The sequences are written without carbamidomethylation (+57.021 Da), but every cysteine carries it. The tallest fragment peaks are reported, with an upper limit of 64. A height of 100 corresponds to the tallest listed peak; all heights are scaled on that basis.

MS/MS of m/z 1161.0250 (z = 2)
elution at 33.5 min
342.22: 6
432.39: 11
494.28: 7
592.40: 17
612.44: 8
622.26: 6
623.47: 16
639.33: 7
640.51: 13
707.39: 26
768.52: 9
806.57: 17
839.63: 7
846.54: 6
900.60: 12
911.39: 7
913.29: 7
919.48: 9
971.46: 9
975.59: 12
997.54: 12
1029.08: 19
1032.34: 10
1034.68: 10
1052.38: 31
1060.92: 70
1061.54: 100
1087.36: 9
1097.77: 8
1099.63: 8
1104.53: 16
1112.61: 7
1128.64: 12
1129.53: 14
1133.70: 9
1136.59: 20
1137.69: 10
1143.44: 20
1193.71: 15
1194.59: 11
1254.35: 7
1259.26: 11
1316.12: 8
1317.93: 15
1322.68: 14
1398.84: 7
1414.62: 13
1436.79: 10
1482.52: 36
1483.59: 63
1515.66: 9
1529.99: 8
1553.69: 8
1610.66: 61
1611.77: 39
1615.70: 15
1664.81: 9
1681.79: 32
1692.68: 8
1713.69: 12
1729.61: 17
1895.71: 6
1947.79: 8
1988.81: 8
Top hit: LSPENVAGACEGGCLVDCGSLR
Probability correct: 99%
Modifications: only the fixed ones; Monoisotopic mass: 2320.0246 Da; Bond coverage: 14 of 21; Protein match: Phosphodiesterase (Pde6b, A6KPF9); Location: 27-48; Organism: Rattus norvegicus; Residues the ladder does not order: P3-V6, G13-C14, G19-R22
Annotated peaks: {"432.39": "y4", "592.40": "y5", "612.44": "a6", "622.26": "b6-H2O", "623.47": "b6-NH3", "640.51": "b6", "707.39": "y6", "768.52": "b8", "806.57": "y7", "839.63": "b9", "919.48": "y8", "971.46": "a10", "1060.92": "y20++", "1104.53": "y21++", "1128.64": "b11", "1136.59": "y10", "1137.69": "y10 13C", "1193.71": "y11", "1194.59": "y11 13C", "1322.68": "y12", "1482.52": "y13", "1515.66": "b15", "1553.69": "y14", "1610.66": "y15", "1611.77": "y15 13C", "1664.81": "y16-NH3", "1681.79": "y16", "1729.61": "b17"}

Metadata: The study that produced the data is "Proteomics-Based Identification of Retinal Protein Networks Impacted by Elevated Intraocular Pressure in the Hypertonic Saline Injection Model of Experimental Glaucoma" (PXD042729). The sample analysed here came from Rattus norvegicus. The sample: strain: Brown Norway; material: retina. The proteins underwent trypsin digestion. The instrument was LTQ Orbitrap Velos. The fragment scans are low resolution (about ±0.5 m/z).